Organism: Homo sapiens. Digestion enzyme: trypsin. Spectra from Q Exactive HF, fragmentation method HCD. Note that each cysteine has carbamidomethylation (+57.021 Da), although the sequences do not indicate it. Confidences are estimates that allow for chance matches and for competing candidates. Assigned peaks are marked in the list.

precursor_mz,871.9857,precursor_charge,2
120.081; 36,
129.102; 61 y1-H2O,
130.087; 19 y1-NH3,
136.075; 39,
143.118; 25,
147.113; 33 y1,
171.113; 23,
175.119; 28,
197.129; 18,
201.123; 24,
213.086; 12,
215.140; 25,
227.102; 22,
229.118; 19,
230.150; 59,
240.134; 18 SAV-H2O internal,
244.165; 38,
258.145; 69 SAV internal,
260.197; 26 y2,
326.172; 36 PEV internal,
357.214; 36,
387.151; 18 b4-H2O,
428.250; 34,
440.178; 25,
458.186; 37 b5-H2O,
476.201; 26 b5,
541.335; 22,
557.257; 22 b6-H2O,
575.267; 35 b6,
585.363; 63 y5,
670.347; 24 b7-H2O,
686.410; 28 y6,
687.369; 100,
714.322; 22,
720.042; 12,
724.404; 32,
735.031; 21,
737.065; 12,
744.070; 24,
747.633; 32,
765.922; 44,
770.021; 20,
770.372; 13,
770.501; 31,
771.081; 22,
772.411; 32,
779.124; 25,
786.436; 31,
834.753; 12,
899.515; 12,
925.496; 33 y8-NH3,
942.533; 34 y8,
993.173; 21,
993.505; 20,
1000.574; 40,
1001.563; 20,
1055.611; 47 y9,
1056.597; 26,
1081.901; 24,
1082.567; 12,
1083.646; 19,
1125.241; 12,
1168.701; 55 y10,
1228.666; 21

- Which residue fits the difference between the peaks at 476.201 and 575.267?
  Observed 99.066, residue mass 99.068, matched to valine (V).

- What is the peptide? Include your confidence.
  DTTSAVLIQQTPEVIK - 99%

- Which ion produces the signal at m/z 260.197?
  Peak at m/z 260.197, assigned y2: the last 2 residues (IK), charge 1+.

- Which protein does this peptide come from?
  Serine/threonine-protein phosphatase 2A regulatory subunit B'' subunit alpha (PPP2R3A, Q06190), residues 650 to 665.

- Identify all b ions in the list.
  b5 and b6.

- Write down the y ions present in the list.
  y1, y2, y5, y6, y8, y9 and y10.